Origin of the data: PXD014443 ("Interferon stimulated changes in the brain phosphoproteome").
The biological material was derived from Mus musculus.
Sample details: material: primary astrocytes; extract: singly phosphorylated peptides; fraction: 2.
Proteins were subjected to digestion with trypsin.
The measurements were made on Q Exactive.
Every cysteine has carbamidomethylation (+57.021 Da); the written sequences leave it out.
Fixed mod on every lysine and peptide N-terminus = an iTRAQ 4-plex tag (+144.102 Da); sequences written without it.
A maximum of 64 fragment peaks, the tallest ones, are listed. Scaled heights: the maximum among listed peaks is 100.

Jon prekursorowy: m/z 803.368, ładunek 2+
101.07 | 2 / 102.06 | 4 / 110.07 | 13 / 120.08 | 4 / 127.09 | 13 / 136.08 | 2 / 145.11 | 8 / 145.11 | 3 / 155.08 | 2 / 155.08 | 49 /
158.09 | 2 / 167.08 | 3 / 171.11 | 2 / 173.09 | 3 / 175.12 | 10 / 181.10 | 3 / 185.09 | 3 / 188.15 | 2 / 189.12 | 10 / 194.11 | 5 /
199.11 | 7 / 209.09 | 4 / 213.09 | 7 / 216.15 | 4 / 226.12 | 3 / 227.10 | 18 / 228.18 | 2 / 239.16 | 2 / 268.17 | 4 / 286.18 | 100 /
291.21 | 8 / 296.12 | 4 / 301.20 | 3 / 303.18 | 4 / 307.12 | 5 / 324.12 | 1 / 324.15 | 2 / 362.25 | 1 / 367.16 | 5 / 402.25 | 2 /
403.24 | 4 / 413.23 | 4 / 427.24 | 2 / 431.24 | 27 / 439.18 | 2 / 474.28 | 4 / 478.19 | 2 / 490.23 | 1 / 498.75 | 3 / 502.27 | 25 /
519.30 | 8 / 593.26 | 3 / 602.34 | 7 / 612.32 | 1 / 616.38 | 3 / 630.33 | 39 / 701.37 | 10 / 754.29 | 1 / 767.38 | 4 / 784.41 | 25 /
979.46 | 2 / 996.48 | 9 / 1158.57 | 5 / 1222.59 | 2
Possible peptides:
- ASQAQAT[+79.9663]PDPEPGL | 99%
Formula: C62[13C]3H105N17[15N]O27P | Monoisotopic mass: 1604.7205 Da | Backbone bonds with an ion: 8 of 13 | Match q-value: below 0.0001 | Source protein: Golgi reassembly-stacking protein 1 (Gorasp1, Q91X51) | Taxon: Mus musculus
Labelled peaks:
  101.07 imm Q
  102.06 imm E
  127.09 internal-PG-CO
  145.11 intact tag
  155.08 internal-PG
  171.11 y2-H2O
  185.09 internal-PD-CO
  188.15 a1
  189.12 y2
  199.11 internal-PE-CO
  209.09 internal-PE-H2O
  213.09 internal-PD
  216.15 b1
  227.10 internal-PE
  268.17 y3-H2O
  286.18 y3
  303.18 b2
  324.15 internal-PEP
  403.24 a3
  413.23 b3-H2O
  431.24 b3
  439.18 internal-PDPE
  474.28 a4
  502.27 b4
  593.26 internal-PDPEPG
  602.34 a5
  612.32 b5-H2O
  630.33 b5
  701.37 b6
  784.41 b7-H3PO4
  996.48 b9-H3PO4
  1222.59 b11-H3PO4